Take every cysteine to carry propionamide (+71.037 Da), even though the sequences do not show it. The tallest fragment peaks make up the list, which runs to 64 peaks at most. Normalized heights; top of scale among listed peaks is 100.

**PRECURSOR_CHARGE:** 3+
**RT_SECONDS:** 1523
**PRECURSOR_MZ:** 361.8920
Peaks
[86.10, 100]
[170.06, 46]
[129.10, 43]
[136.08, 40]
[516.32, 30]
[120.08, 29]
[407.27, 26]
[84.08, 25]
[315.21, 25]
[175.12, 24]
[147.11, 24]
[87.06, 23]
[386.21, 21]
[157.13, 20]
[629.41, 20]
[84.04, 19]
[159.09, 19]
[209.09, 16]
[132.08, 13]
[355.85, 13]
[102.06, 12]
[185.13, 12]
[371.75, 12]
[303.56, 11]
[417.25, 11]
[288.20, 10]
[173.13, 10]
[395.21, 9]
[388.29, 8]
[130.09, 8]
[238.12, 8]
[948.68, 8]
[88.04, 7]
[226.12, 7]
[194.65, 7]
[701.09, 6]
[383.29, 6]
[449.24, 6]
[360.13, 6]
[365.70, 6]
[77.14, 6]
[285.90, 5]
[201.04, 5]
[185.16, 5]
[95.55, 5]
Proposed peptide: NGVALIVNKR
Posterior probability: 50%
Other possibilities: NGVAIIVNKR, probability 50%
Assigned peaks (top candidate): {"immonium L/I": 86.10, "y4": 516.32, "y7²⁺": 407.27, "immonium K-NH3": 84.08, "y5²⁺": 315.21, "y1": 175.12, "a1": 87.06, "y5": 629.41, "y6²⁺": 371.75, "y3": 417.25}

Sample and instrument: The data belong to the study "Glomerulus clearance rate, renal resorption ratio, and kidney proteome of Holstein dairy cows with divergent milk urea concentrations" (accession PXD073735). The sample analysed here came from Bos taurus. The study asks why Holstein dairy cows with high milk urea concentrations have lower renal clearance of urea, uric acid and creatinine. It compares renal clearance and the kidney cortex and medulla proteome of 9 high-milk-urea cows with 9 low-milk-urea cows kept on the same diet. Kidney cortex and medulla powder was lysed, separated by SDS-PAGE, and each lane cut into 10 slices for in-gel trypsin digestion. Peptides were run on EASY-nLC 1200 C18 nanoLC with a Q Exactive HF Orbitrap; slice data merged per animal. The sample: strain: German Holstein; material: kidney cortex and medulla; medium: total mixed ration, 15% crude protein. Proteolytic enzyme: trypsin. Tandem mass spectra were obtained on Q Exactive HF.